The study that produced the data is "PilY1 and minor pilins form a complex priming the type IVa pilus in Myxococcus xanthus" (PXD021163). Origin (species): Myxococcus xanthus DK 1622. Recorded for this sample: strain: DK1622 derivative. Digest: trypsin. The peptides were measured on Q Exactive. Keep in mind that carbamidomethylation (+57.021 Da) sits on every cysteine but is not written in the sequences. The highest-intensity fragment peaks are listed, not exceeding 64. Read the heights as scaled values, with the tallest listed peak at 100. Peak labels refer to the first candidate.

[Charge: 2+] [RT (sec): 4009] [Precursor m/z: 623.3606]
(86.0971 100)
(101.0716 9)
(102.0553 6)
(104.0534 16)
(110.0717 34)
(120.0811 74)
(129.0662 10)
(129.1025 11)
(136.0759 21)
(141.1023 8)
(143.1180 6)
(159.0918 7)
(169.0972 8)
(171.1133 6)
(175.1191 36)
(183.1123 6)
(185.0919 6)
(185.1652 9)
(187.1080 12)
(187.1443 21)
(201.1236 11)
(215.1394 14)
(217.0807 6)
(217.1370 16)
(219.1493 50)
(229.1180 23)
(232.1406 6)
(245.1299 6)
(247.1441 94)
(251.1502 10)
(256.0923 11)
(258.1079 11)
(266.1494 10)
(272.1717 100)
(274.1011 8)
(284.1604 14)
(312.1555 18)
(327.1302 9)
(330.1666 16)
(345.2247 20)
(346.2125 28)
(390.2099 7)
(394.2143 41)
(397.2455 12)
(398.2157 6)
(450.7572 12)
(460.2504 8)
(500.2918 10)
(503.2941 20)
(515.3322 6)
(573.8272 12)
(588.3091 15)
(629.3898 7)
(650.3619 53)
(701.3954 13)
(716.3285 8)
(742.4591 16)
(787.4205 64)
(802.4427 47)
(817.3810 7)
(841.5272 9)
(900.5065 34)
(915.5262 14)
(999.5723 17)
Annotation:
- y1 +R, 175.1191
- y3 +QS, 390.2099
- y4 +I, 503.2941
- y5 +F, 650.3619
- y6 +H, 787.4205
- y6++, 394.2143
- y7 +L, 900.5065
- y7++, 450.7572
- y8 +V, 999.5723
- y8++, 500.2918
- y9++ +F, 573.8272
- b2 +VF, 247.1441
- b3 +V, 346.2125
- a2, 219.1493
- int. LH, 251.1502
- int. LHF, 398.2157
- immonium L/I, 86.0971
- immonium Q, 101.0716
- immonium H, 110.0717
- immonium F, 120.0811
Best match: VFVLHFIQSR (confidence 0.99)
PTMs: none; Molecular formula: C60H92N16O13; Mass error: +2.9 ppm; Cleavages seen: 8 of 9; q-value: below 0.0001; Protein match: Radical SAM core domain-containing protein (MXAN_6263, Q1CYY1); Protein positions: 394-403; Species: Myxococcus xanthus; Observed mass: 1244.707 Da; Stretches of unproven order: Q8-S9